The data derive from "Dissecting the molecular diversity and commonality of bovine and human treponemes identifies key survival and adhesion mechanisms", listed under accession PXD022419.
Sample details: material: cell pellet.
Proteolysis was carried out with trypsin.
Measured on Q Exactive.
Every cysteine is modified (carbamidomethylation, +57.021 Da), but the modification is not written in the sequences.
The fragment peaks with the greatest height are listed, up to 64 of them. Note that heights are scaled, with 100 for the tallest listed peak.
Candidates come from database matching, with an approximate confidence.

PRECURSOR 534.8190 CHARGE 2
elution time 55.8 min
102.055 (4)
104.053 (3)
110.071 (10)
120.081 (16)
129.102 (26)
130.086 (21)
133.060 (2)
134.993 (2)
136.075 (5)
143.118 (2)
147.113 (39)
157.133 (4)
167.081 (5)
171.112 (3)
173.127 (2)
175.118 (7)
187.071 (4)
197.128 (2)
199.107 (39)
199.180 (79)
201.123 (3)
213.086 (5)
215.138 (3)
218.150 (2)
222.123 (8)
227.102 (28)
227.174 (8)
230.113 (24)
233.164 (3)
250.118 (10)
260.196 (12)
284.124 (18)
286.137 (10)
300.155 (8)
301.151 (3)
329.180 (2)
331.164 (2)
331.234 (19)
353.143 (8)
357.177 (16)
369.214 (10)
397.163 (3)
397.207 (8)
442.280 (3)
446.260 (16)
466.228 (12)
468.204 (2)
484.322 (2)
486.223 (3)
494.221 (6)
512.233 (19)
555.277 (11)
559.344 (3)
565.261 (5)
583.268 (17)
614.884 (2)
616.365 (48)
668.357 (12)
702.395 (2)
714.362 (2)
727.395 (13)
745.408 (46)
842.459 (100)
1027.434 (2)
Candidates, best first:
#1 LIPEGLDALK	almost certain
Molecular formula: C49H85N11O15
Error: +0.7 ppm
Intensity explained: 74%
Bond coverage: 8 of 9
Protein: ADP-ribosylglycohydrolase (HMPREF9195_01188, A0AA87NMG5)
Neutral mass: 1067.623 Da
Peak annotations: 147.113 is y(1)+, 260.196 is y(2)+, 331.234 is y(3)+, 446.260 is y(4)+, 559.344 is y(5)+, 616.365 is y(6)+, 745.408 is y(7)+, 842.459 is y(8)+, 227.174 is b(2)+, 129.102 is y(1)-H2O+, 130.086 is y(1)-NH3+, 727.395 is y(7)-H2O+, 199.180 is a(2)+, 143.118 is internal GL-CO, 171.112 is internal GL, 187.071 is internal EG, 199.107 is internal PE-CO, 227.102 is internal PE, 284.124 is internal PEG, 286.137 is internal GLD, 300.155 is internal EGL, 357.177 is internal GLDA, 397.207 is internal IPEG, 512.233 is internal PEGLD, 583.268 is internal PEGLDA, 102.055 is imm E